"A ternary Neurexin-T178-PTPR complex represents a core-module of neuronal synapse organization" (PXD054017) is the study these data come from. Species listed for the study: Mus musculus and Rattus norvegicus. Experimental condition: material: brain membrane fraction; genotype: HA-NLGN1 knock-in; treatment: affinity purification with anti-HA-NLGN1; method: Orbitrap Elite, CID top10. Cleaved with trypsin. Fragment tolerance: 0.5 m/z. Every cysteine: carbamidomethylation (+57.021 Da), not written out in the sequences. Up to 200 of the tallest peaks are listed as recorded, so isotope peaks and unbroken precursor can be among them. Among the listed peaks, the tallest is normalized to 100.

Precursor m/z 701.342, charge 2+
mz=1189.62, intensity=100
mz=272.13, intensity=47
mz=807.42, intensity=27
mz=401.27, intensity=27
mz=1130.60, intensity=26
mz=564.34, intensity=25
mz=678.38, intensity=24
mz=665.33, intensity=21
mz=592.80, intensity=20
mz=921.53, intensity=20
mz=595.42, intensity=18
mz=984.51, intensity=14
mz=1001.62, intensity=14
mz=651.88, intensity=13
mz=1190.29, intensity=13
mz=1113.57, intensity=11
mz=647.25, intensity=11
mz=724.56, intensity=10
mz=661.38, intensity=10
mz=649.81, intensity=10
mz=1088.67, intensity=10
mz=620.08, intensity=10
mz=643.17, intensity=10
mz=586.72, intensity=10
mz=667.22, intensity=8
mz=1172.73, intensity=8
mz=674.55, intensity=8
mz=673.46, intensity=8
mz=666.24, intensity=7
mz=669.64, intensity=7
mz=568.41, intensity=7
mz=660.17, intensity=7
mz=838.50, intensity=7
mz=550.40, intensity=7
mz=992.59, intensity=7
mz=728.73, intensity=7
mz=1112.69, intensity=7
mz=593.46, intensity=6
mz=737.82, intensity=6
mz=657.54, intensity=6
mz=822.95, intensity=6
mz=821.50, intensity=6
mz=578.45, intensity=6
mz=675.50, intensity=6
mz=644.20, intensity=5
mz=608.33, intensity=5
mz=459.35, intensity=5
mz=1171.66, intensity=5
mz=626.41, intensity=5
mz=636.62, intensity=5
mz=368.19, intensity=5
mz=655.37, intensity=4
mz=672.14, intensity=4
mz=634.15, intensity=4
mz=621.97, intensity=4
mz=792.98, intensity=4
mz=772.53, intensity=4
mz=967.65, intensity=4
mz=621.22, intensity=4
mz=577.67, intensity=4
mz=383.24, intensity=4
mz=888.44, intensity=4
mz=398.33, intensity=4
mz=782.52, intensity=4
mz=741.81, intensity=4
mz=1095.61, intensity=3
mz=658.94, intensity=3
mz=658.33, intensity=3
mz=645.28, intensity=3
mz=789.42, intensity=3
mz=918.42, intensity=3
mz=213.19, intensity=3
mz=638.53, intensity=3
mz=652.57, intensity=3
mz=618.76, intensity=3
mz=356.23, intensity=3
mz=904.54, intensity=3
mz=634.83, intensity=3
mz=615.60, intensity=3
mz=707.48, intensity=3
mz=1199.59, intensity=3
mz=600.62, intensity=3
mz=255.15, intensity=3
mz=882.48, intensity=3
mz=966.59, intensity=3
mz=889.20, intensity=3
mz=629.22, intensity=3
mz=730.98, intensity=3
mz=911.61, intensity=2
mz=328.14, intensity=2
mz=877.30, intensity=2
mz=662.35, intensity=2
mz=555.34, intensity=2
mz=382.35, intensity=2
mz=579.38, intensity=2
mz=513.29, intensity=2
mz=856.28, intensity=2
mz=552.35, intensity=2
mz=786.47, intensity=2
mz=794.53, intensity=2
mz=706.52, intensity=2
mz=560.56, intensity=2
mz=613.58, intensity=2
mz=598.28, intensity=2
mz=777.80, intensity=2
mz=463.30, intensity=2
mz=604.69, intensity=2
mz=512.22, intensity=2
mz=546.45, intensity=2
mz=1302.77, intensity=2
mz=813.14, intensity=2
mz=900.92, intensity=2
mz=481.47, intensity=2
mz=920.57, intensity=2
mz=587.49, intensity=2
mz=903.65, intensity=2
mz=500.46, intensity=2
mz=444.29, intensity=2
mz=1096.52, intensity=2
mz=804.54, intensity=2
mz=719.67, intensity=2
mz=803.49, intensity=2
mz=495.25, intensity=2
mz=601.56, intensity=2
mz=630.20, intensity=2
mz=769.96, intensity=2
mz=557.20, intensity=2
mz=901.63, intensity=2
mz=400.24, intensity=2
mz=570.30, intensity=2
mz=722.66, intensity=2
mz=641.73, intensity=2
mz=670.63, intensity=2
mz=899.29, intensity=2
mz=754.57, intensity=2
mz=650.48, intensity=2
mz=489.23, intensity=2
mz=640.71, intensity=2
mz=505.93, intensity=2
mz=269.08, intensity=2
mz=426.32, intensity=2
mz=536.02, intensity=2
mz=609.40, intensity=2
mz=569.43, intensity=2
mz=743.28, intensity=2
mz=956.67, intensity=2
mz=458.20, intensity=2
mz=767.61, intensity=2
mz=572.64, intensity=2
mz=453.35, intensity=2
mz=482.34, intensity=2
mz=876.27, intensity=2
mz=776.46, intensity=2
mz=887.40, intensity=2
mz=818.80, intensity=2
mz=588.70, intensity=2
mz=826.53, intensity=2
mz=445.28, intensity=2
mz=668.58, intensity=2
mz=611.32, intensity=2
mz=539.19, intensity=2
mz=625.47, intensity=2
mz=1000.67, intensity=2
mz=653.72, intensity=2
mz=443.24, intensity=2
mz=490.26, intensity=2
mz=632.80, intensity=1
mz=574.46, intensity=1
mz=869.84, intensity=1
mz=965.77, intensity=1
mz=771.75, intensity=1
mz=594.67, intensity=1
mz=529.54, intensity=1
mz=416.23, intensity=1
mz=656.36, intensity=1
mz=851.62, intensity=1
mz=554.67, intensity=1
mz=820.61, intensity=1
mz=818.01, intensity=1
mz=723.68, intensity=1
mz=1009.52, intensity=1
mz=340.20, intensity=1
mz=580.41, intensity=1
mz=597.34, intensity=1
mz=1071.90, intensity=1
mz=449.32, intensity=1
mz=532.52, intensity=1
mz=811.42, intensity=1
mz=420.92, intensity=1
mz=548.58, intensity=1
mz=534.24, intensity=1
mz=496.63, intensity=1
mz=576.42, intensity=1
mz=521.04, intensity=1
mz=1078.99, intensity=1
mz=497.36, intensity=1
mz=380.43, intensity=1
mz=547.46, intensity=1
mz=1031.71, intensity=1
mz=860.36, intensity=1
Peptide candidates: {"VIT(-h2o)NANENYEPR": "moderate, 80%", "something else": "very low, 20%"}
Identified fragments: y10 at 1189.62, y2 at 272.13, y6 at 807.42, y3 at 401.27, b10 at 1130.60, y4 at 564.34, y5 at 678.38, y7 at 921.53, b6 at 595.42, b9-NH3 at 984.51, b9 at 1001.62, y11(2+) at 651.88, b10-NH3 at 1113.57, b7 at 724.56, y5-NH3 at 661.38, b8 at 838.50, y8 at 992.59, b8-NH3 at 821.50, b6-NH3 at 578.45, y10-H2O at 1171.66, y3-H2O at 383.24, y6-H2O at 789.42, b2 at 213.19, b7-NH3 at 707.48, y5-NH3 iso1 at 662.35, a4 at 382.35, b6-NH3 iso1 at 579.38, b7-H2O at 706.52, b5-H2O at 463.30, y11 at 1302.77